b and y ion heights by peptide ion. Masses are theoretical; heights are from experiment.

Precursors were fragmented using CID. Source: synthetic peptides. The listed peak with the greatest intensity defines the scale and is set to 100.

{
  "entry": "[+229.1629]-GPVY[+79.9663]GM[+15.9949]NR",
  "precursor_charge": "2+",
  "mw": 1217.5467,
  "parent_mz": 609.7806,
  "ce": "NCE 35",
  "mzs": [175.119,247.113,287.192,289.162,384.244,418.162,436.197,466.688,483.313,493.219,726.343,736.248,783.364,835.317,930.399,932.370,1044.442],
  "intensities": [26,6,91,40,5,10,10,33,86,30,40,23,39,5,51,100,73],
  "ion": ["y1","y4++","b1","y2","b2","y6++","y3","y7++","b3","y4","b4","y5","b5","y6","b6","y7","b7"]
}

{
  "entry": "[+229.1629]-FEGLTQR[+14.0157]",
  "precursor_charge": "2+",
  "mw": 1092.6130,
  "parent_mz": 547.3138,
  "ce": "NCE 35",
  "mzs": [189.135,317.193,377.239,418.241,506.281,531.325,563.303,588.346,676.387,717.389,777.434,905.493],
  "intensities": [37,7,26,6,79,8,31,83,84,51,72,100],
  "ion": ["y1","y2","b1","y3","b2","y4","b3","y5","b4","y6","b5","b6"]
}

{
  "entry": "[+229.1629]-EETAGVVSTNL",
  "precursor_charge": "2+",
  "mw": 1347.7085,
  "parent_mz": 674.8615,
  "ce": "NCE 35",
  "mzs": [246.145,347.193,434.225,488.255,533.293,589.303,632.361,660.340,689.383,717.362,760.420,816.430,861.468,915.498,1002.531,1103.578],
  "intensities": [10,5,33,4,46,5,3,11,5,4,3,100,2,95,13,17],
  "ion": ["y2","y3","y4","b2","y5","b3","y6","b4","y7","b5","y8","b6","y9","b7","b8","b9"]
}

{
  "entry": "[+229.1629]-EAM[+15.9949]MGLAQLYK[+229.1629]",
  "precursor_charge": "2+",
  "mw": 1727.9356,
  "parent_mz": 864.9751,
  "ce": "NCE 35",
  "mzs": [359.213,376.276,539.339,652.423,780.482,851.519,949.468,1021.624,1152.665,1190.611],
  "intensities": [50,100,100,50,100,100,50,100,50,50],
  "ion": ["b1","y1","y2","y3","y4","y5","b7","y7","y8","b9"]
}

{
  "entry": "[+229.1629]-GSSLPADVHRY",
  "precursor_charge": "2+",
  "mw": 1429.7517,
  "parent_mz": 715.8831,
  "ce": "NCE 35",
  "mzs": [287.192,338.182,374.224,461.256,475.241,547.296,574.340,625.346,671.393,689.337,742.430,760.374,857.457,956.525,970.510,1057.542,1093.584,1144.575],
  "intensities": [1,2,3,10,3,5,98,34,2,3,3,2,100,11,4,3,4,2],
  "ion": ["b1","y2","b2","b3","y3","b9++","b4","b10++","b5","y5","b6","y6","b7","b8","y8","y9","b9","y10"]
}

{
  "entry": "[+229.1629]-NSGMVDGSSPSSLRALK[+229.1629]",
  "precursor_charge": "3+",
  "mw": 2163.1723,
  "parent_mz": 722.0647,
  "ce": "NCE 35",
  "mzs": [344.213,358.753,376.276,415.295,431.245,458.811,488.267,489.360,502.327,550.853,560.397,594.369,619.307,637.885,666.396,773.444,802.899,829.582,833.402,838.964,867.474,890.424,894.959,910.991,916.614,977.456,1003.646,1064.488,1100.699,1331.784],
  "intensities": [5,2,10,2,4,2,7,7,1,11,12,5,16,1,100,10,7,3,64,6,13,4,5,11,2,3,50,6,18,2],
  "ion": ["b1","y4++","y1","y5++","b2","y6++","b3","y2","y7++","y8++","y3","y9++","b4","y10++","y11++","y13++","b14++","y5","b6","y14++","y15++","b7","b16++","y16++","y6","b8","y7","b9","y8","y11"]
}

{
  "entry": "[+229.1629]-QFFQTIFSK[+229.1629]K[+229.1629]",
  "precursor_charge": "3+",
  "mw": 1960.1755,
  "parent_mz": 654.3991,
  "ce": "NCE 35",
  "mzs": [358.229,367.270,376.276,410.786,484.321,505.297,540.863,591.387,728.950,733.534,780.424,793.461,802.484,820.566,881.472,967.634,994.556,1080.718,1141.624,1181.766,1228.656,1309.824],
  "intensities": [27,4,20,16,32,28,15,13,41,7,16,25,100,19,19,31,11,5,5,5,3,1],
  "ion": ["b1","y2++","y1","y3++","y4++","b2","y5++","y6++","y8++","y2","b4","b9++","y9++","y3","b5","y4","b6","y5","b7","y6","b8","y7"]
}